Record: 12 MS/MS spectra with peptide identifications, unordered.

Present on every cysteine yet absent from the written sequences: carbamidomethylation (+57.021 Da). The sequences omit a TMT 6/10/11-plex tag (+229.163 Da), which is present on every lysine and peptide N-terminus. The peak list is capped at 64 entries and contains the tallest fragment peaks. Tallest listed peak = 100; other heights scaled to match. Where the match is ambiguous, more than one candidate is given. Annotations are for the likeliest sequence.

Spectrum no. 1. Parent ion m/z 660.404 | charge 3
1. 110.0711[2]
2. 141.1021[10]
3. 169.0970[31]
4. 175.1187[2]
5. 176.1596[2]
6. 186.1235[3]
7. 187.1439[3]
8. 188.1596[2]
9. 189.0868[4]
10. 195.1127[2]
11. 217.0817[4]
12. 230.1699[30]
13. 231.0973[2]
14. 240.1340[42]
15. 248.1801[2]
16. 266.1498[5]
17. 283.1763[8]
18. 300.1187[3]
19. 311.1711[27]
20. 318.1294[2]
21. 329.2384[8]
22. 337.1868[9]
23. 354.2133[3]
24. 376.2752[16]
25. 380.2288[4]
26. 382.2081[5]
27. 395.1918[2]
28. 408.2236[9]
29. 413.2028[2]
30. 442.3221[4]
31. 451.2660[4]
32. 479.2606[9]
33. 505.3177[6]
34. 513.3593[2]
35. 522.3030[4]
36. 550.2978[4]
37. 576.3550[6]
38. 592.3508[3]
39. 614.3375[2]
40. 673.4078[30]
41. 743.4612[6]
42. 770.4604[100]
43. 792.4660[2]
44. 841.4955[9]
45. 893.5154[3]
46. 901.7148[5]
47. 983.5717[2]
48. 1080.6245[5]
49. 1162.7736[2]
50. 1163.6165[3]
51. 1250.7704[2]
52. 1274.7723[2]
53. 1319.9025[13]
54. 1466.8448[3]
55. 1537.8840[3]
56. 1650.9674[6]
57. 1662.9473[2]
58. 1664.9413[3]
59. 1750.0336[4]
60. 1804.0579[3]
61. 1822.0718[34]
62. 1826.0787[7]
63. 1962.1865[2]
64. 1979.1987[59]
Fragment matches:
- y1+ +K, 376.2752
- y2+ +E, 505.3177
- y3+ +S, 592.3508
- y5+ +SL, 792.4660
- y6+ +T, 893.5154
- y7+ +K, 1250.7704
- y9+ +SE, 1466.8448
- y10+ +A, 1537.8840
- y11+ +L, 1650.9674
- b1+ +V, 329.2384
- b2+ +L, 442.3221
- b3+ +A, 513.3593
- b8+, 1274.7723
- prec+, 1979.1987
- tag ion, 230.1699
Sequences that fit:
1. VLASEKTSLSEK | 90%
Intensity explained: 25%; Taxon: Homo sapiens; Measured neutral mass: 1978.190 Da

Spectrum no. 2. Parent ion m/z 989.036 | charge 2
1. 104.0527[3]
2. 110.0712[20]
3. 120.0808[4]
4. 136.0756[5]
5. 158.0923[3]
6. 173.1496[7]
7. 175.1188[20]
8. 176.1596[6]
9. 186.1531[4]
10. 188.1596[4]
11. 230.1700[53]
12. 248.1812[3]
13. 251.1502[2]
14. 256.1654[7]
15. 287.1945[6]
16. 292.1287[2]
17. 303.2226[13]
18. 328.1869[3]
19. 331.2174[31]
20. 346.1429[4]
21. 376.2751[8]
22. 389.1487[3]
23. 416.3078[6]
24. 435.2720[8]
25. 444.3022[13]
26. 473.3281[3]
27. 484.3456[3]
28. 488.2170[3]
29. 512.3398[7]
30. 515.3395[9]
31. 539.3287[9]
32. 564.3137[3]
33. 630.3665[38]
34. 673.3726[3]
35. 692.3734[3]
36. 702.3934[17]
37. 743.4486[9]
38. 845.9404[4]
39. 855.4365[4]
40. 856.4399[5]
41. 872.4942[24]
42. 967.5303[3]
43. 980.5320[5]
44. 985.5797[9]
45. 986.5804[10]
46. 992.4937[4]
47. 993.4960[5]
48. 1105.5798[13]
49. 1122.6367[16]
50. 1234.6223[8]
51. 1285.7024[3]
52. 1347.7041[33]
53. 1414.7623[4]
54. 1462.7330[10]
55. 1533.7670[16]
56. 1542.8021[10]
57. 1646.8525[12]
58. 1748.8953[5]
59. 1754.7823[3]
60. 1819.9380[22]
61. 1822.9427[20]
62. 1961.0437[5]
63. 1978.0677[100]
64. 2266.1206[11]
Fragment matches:
- y1+ +R, 175.1188
- y3+ +FI, 435.2720
- y4+ +E, 564.3137
- y5+ +Q, 692.3734
- y6+ +Y, 855.4365
- y7+ +H, 992.4937
- y8+ +L, 1105.5798
- y9+ +E, 1234.6223
- y10+ +L, 1347.7041
- y11+ +D, 1462.7330
- y12+ +A, 1533.7670
- y13+ +I, 1646.8525
- b1+ +T, 331.2174
- b2+ +I, 444.3022
- b3+ +A, 515.3395
- b4+ +D, 630.3665
- b5+ +L, 743.4486
- b6+ +E, 872.4942
- b7+ +L, 985.5797
- b8+ +H, 1122.6367
- b9+ +Y, 1285.7024
- b11+ +QE, 1542.8021
- y1-NH3+, 158.0923
- a1+, 303.2226
- a2+, 416.3078
- prec-NH3++, 980.5320
- int(LH), 251.1502
- int(YQ), 292.1287
- Imm-H, 110.0712
- Imm-F, 120.0808
- Imm-Y, 136.0756
- tag ion, 230.1700
- b7+ M+1, 986.5804
- y7+ M+1, 993.4960
Sequences that fit:
1. TIADLELHYQEFIR | 99%
Intensity explained: 60%; Taxon: Homo sapiens; Measured neutral mass: 1976.057 Da

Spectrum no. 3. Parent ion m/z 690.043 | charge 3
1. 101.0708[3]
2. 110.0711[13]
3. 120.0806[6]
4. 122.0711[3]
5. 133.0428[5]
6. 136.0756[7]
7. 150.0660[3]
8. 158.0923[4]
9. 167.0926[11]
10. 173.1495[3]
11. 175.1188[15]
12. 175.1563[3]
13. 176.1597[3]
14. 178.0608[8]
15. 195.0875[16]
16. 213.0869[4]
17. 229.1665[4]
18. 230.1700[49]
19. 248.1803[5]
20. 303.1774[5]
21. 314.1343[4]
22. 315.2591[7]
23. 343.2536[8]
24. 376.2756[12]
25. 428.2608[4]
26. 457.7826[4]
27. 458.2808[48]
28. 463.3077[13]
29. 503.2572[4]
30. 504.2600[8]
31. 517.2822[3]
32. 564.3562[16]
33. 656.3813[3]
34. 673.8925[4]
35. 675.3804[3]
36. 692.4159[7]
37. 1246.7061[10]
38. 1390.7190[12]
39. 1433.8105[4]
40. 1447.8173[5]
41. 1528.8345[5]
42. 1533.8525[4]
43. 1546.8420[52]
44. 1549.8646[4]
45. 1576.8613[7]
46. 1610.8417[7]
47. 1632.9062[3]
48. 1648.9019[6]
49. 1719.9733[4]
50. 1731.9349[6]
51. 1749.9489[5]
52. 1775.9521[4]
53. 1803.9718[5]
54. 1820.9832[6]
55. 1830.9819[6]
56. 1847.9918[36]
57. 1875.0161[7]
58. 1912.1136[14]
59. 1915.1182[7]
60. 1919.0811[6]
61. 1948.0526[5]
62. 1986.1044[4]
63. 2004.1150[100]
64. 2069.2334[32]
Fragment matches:
- y1+ +R, 175.1188
- y12+, 1610.8417
- b1+ +L, 343.2536
- b2+ +D, 458.2808
- b4+ +PT, 656.3813
- b9+, 1447.8173
- b10+ +E, 1576.8613
- y1-NH3+, 158.0923
- y4-CH4SO+, 428.2608
- y12-CH4SO+, 1546.8420
- a1+, 315.2591
- Imm-F, 120.0806
- tag ion, 230.1700
Sequences that fit:
1. LDPTGTFEKEM[+15.9949]IGR | 90%
Intensity explained: 32%; Taxon: Homo sapiens; Measured neutral mass: 2067.107 Da

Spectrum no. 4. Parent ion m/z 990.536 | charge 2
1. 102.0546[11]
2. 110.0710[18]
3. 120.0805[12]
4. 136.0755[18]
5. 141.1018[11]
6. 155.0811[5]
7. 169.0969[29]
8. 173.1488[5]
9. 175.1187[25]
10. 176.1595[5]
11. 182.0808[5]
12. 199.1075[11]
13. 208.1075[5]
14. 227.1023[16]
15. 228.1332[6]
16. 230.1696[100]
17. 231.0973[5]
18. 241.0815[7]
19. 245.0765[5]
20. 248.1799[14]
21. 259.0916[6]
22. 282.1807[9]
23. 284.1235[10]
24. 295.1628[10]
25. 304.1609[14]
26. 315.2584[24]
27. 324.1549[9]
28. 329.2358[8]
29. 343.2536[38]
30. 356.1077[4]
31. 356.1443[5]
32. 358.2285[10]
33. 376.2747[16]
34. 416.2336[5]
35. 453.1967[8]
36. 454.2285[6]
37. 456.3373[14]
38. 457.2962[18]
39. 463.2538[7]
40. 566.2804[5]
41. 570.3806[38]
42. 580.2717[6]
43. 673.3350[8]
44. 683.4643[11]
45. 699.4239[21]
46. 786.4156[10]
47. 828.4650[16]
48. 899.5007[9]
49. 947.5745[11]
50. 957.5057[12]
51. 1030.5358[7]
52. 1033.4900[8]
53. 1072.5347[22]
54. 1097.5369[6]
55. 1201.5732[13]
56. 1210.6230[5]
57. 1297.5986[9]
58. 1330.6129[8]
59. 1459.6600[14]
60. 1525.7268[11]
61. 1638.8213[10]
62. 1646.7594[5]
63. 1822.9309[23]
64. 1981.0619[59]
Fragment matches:
- y1+ +R, 175.1187
- y2+ +E, 304.1609
- y4+ +FE, 580.2717
- y8+, 1033.4900
- y10+ +YT, 1297.5986
- b1+ +I, 343.2536
- b2+ +L, 456.3373
- b3+ +N, 570.3806
- b4+ +L, 683.4643
- b6+ +YT, 947.5745
- a1+, 315.2584
- int(PLNE), 454.2285
- Imm-E, 102.0546
- Imm-F, 120.0805
- Imm-Y, 136.0755
- tag ion, 230.1696
Sequences that fit:
1. ILNLYTPLNEFEER | 99%
Intensity explained: 39%; Taxon: Homo sapiens; Measured neutral mass: 1979.057 Da

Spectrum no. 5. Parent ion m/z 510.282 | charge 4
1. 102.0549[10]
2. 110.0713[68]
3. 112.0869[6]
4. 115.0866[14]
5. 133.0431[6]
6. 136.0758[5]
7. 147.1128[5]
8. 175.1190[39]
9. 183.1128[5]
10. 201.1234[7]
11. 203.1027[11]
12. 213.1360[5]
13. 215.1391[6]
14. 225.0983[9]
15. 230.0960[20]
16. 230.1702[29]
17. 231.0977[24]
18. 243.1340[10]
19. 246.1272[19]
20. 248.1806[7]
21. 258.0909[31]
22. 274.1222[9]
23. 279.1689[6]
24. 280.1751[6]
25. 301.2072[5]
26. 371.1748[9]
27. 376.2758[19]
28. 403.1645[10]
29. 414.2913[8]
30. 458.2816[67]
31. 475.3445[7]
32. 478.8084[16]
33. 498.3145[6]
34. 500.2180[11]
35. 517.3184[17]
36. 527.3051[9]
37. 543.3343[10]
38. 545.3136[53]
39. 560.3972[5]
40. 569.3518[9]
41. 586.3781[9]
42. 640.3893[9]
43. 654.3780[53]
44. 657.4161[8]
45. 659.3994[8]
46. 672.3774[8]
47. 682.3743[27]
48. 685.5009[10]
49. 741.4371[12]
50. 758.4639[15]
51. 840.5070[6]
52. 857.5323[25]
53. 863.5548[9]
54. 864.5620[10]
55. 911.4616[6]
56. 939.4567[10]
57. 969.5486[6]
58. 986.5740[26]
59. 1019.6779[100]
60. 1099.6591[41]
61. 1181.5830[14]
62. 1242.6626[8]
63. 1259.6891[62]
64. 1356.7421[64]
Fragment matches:
- y1+ +R, 175.1190
- y5+, 586.3781
- y6+ +A, 657.4161
- y7+ +T, 758.4639
- y8+ +V, 857.5323
- y9+ +E, 986.5740
- y10+ +L, 1099.6591
- y11+ +C, 1259.6891
- y12+ +P, 1356.7421
- b2+ +LD, 458.2816
- b3+ +S, 545.3136
- b4+ +H, 682.3743
- b6+ +PC, 939.4567
- b8+ +LE, 1181.5830
- y4-NH3+, 498.3145
- y5-NH3+, 569.3518
- y6-NH3+, 640.3893
- y7-NH3+, 741.4371
- y8-NH3+, 840.5070
- y9-NH3+, 969.5486
- y11-NH3+, 1242.6626
- b3-H2O+, 527.3051
- a3+, 517.3184
- a4+, 654.3780
- a6+, 911.4616
- int(VT-H2O), 183.1128
- int(VT), 201.1234
- int(LE-CO), 215.1391
- int(SH), 225.0983
- int(PC-CO), 230.0960
- int(LE), 243.1340
- int(CL-CO), 246.1272
- int(PC), 258.0909
- int(CL), 274.1222
- int(PCL), 371.1748
- int(CLE), 403.1645
- int(PCLE), 500.2180
- Imm-E, 102.0549
- Imm-H, 110.0713
- Imm-R-NH3, 112.0869
- Imm-C(cam), 133.0431
- tag ion, 230.1702
Sequences that fit:
1. LDSHPCLEVTAAALRR | 99%
Intensity explained: 74%; Taxon: Homo sapiens; Measured neutral mass: 2037.099 Da

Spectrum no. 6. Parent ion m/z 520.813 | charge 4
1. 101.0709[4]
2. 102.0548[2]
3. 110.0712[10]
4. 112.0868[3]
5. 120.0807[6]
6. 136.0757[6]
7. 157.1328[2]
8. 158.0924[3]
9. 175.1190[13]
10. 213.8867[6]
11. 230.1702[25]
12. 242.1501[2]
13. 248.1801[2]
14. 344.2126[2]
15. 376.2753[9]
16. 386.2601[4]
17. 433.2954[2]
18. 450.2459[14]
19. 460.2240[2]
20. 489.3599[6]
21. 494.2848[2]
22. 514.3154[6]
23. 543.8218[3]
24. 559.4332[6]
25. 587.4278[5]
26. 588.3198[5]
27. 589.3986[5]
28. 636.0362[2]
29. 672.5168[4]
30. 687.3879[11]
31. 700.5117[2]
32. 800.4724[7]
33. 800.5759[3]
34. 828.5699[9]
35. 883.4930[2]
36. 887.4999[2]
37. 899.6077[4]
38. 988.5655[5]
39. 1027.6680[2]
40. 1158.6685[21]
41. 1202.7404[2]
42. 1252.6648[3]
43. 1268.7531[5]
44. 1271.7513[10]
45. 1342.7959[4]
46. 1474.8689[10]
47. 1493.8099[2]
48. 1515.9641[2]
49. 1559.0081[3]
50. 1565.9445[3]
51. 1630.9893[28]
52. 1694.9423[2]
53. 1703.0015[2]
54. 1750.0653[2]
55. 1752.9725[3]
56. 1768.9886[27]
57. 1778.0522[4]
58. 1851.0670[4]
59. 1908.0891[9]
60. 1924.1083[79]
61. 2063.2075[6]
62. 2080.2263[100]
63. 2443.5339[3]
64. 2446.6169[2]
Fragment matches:
- y1+ +R, 175.1190
- y3+ +FQ, 450.2459
- y8+, 1252.6648
- y10+ +LQ, 1493.8099
- b1+ +K, 587.4278
- b2+ +L, 700.5117
- b3+ +Q, 828.5699
- b4+ +A, 899.6077
- b5+ +Q, 1027.6680
- b7+ +MK, 1515.9641
- b8+ +D, 1630.9893
- b9+ +F, 1778.0522
- y1-NH3+, 158.0924
- a1+, 559.4332
- a2+, 672.5168
- a3+, 800.5759
- a9+, 1750.0653
- prec+, 2080.2263
- Imm-Q, 101.0709
- Imm-R-NH3, 112.0868
- Imm-F, 120.0807
- tag ion, 230.1702
Sequences that fit:
1. KLQAQMKDFQR | 99%
Intensity explained: 45%; Taxon: Homo sapiens; Measured neutral mass: 2079.223 Da

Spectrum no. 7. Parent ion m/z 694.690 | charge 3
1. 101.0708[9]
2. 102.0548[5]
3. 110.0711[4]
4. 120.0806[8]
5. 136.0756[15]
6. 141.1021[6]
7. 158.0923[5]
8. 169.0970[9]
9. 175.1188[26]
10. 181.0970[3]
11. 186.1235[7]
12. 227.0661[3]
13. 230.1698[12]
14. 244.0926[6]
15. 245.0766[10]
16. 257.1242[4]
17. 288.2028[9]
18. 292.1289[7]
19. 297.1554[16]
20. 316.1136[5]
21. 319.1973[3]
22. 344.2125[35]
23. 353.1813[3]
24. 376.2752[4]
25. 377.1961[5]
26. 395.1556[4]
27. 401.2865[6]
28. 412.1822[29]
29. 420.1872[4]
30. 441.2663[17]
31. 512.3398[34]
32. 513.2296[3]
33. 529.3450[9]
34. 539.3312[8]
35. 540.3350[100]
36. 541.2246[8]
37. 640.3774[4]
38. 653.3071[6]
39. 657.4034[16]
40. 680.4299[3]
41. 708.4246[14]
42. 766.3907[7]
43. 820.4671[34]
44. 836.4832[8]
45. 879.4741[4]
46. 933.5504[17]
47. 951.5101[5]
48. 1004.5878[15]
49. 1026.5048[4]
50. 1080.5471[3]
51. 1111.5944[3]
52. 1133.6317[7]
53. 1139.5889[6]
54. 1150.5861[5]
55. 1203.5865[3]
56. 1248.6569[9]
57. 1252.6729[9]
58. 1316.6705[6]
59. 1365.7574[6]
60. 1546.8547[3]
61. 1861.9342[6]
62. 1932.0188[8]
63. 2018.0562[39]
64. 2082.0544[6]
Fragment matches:
- y1+ +R, 175.1188
- y3+ +AM, 377.1961
- y5+ +FE, 653.3071
- y6+ +L, 766.3907
- y7+ +L, 879.4741
- b8+, 1203.5865
- b9+ +L, 1316.6705
- y1-NH3+, 158.0923
- b7-CH4SO+, 1026.5048
- b8-CH4SO+, 1139.5889
- b9-CH4SO+, 1252.6729
- b10-CH4SO+, 1365.7574
- prec+, 2082.0544
- Imm-E, 102.0548
- Imm-F, 120.0806
- tag ion, 230.1698
Sequences that fit:
1. DRPM[+15.9949]EESLLLFEAMR | 90%
Intensity explained: 17%; Taxon: Homo sapiens; Measured neutral mass: 2081.048 Da

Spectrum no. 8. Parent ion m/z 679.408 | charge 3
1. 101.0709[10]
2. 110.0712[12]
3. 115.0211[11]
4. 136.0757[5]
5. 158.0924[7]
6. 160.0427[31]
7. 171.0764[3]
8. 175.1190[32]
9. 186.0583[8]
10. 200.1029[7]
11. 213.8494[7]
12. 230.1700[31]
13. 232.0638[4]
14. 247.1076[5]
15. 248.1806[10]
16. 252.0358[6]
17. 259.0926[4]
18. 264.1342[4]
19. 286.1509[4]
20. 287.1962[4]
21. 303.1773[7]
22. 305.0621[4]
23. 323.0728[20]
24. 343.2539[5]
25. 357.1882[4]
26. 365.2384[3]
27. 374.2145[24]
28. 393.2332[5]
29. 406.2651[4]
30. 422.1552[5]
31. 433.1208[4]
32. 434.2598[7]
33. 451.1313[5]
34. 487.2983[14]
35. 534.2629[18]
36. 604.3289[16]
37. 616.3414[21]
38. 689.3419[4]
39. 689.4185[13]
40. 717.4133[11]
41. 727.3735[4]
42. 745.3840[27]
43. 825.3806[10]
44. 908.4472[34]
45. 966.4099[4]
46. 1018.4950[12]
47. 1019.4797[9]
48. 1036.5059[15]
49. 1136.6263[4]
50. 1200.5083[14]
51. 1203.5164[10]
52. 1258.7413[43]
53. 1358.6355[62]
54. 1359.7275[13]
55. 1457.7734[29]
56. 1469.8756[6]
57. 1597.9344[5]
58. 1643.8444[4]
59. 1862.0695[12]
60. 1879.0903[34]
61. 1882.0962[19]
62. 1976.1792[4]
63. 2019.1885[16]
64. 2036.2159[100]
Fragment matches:
- y1+ +R, 175.1190
- y7+, 1136.6263
- b1+ +L, 343.2539
- y1-NH3+, 158.0924
- prec+, 2036.2159
- Imm-Q, 101.0709
- tag ion, 230.1700
Sequences that fit:
1. LKAEFQEEAKR | 90%
Intensity explained: 21%; Taxon: Homo sapiens; Measured neutral mass: 2035.202 Da

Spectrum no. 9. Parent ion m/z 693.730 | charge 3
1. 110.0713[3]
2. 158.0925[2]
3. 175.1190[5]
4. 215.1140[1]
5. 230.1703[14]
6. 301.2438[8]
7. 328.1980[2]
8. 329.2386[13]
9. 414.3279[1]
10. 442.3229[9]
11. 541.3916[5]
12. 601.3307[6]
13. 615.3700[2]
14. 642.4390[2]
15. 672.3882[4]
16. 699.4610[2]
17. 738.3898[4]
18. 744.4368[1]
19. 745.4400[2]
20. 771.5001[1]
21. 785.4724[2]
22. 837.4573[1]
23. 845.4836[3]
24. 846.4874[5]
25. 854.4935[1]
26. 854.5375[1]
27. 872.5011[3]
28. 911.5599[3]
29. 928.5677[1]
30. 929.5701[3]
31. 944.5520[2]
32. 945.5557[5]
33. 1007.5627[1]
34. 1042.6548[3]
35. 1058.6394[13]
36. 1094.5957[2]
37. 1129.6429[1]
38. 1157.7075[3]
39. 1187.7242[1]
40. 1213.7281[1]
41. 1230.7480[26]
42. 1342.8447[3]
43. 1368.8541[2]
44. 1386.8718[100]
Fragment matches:
- y1+ +R, 175.1190
- y5+, 601.3307
- y6+ +H, 738.3898
- y7+ +V, 837.4573
- y9+ +GL, 1007.5627
- y10+ +S, 1094.5957
- b5+, 615.3700
- b6+ +G, 672.3882
- b7+ +L, 785.4724
- b8+ +S, 872.5011
- b11+ +LSG, 1129.6429
- y1-NH3+, 158.0925
- b8-H2O+, 854.4935
- Imm-H, 110.0713
- tag ion, 230.1703
Sequences that fit:
1. AGLGSGLSLSGLVHPELSR | 90%
Intensity explained: 19%; Taxon: Homo sapiens; Measured neutral mass: 2078.168 Da

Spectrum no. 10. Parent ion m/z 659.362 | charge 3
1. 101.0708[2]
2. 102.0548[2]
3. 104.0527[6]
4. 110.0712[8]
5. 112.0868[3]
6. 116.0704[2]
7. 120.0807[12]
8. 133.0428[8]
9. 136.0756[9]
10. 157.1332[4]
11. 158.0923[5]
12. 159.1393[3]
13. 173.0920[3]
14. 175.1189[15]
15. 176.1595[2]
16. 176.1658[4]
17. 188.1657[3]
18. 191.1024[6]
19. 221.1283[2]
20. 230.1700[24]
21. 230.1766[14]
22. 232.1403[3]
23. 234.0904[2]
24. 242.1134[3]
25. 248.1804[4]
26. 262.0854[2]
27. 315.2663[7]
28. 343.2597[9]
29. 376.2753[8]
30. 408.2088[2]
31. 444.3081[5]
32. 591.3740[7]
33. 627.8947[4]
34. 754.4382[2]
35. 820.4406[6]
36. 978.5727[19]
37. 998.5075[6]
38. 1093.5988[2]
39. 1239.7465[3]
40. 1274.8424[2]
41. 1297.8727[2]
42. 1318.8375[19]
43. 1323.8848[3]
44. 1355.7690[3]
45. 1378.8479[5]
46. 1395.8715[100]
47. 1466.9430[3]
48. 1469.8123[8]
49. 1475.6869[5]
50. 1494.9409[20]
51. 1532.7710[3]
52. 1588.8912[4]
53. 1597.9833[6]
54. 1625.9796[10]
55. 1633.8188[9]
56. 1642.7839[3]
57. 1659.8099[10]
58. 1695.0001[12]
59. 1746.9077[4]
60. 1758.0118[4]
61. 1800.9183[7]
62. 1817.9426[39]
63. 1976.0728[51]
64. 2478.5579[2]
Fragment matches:
- y1+ +R, 175.1189
- y2+ +G, 232.1403
- y6+, 978.5727
- y7+ +D, 1093.5988
- y10+ +FYE, 1532.7710
- y11+ +T, 1633.8188
- b1+ +I, 343.2597
- b2+ +T, 444.3081
- b3+ +F, 591.3740
- b4+ +Y, 754.4382
- b6+ +ED, 998.5075
- b7+ +K, 1355.7690
- b8+ +N, 1469.8123
- y1-NH3+, 158.0923
- prec+, 1976.0728
- Imm-Q, 101.0708
- Imm-E, 102.0548
- Imm-R-NH3, 112.0868
- Imm-F, 120.0807
- Imm-Y, 136.0756
- tag ion, 230.1700
Sequences that fit:
1. ITFYEDKNFQGR | 99%
Intensity explained: 35%; Taxon: Homo sapiens; Measured neutral mass: 1975.064 Da

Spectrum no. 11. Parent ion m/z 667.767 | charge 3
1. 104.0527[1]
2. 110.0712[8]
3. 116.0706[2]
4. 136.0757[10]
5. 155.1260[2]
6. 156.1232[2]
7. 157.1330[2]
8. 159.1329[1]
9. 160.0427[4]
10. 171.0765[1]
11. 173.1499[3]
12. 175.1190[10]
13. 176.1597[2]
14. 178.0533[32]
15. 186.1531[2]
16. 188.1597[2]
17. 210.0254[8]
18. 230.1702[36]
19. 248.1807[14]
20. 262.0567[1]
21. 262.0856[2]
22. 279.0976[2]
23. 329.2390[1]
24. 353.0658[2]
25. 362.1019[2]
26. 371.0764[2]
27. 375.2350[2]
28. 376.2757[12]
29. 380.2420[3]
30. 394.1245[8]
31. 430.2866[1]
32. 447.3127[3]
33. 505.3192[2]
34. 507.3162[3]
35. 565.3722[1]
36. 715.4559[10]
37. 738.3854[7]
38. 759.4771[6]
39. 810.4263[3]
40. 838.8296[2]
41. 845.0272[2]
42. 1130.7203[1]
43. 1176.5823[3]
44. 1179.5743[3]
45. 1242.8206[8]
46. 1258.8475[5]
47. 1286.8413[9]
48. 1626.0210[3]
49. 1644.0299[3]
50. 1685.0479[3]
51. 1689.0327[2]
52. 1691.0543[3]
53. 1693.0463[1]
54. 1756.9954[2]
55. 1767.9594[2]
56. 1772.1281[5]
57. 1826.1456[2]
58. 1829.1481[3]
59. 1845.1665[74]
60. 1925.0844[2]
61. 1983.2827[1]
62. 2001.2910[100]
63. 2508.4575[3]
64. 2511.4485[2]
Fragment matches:
- y1+ +K, 376.2757
- y2+ +E, 505.3192
- y4+ +PI, 715.4559
- y6++ +GK, 565.3722
- y7+ +I, 1242.8206
- b3+ +GKD, 759.4771
- b3++, 380.2420
- b6+ +IGK, 1286.8413
- b9+ +PIE, 1626.0210
- a6+, 1258.8475
- prec+, 2001.2910
- tag ion, 230.1702
Sequences that fit:
1. GKDIGKPIEK | 90%
Intensity explained: 43%; Taxon: Homo sapiens; Measured neutral mass: 2000.279 Da

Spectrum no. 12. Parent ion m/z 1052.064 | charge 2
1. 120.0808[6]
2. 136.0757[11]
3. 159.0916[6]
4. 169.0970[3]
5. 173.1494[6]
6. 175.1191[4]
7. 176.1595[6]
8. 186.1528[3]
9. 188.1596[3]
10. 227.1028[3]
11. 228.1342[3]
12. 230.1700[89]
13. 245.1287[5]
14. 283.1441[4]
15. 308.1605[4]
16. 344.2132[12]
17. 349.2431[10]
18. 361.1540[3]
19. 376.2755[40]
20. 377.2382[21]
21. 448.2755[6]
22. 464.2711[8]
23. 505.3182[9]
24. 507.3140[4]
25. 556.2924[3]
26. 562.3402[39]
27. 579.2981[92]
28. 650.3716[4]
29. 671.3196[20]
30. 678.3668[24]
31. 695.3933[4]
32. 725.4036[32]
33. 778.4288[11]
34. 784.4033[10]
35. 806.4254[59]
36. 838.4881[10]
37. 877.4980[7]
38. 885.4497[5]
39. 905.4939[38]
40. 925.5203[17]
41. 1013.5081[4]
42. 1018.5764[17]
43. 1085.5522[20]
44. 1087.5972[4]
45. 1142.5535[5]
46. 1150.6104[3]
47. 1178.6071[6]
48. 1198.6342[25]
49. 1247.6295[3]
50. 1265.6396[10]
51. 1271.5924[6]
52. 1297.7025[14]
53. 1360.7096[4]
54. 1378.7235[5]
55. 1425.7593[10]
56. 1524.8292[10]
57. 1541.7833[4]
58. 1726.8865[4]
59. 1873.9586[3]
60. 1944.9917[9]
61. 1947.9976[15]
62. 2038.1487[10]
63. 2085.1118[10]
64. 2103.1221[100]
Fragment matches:
- y1+ +K, 376.2755
- y2+ +E, 505.3182
- y3+ +G, 562.3402
- y4+ +Y, 725.4036
- y5+ +L, 838.4881
- y6+ +S, 925.5203
- y7+ +C, 1085.5522
- y8+ +L, 1198.6342
- y9+ +V, 1297.7025
- y10+ +Q, 1425.7593
- y11+ +V, 1524.8292
- y13+ +SD, 1726.8865
- b1+ +F, 377.2382
- b2+ +S, 464.2711
- b3+ +D, 579.2981
- b4+ +V, 678.3668
- b5+ +Q, 806.4254
- b6+ +V, 905.4939
- b7+ +L, 1018.5764
- b8+ +C, 1178.6071
- b9+ +S, 1265.6396
- b10+ +L, 1378.7235
- b11+ +Y, 1541.7833
- b9-H2O+, 1247.6295
- b10-H2O+, 1360.7096
- a1+, 349.2431
- a4+, 650.3716
- a5+, 778.4288
- a6+, 877.4980
- a8+, 1150.6104
- prec+, 2103.1221
- int(VQ), 228.1342
- int(LCS), 361.1540
- Imm-F, 120.0808
- Imm-Y, 136.0757
- tag ion, 230.1700
Sequences that fit:
1. FSDVQVLCSLYGEK | 99%
Intensity explained: 81%; Taxon: Homo sapiens; Measured neutral mass: 2102.113 Da

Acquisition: Organism of origin: Homo sapiens. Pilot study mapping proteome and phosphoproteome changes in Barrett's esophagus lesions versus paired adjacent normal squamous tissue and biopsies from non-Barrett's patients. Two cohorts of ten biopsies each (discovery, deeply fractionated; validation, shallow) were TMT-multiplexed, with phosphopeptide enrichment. Biopsies lysed in 8 M urea, homogenized, reduced/alkylated, trypsin digested, TMT-11plex labelled and pooled; offline reverse-phase fractionation (discovery cohort); TiO2 phosphopeptide enrichment; Easy nLC 1200 nanoflow LC on Q Exactive HF-X, HCD; MaxQuant search. The digestion used trypsin. The spectra were recorded on Q Exactive HF-X. The software merged each recognised isotope cluster into one peak at charge 1.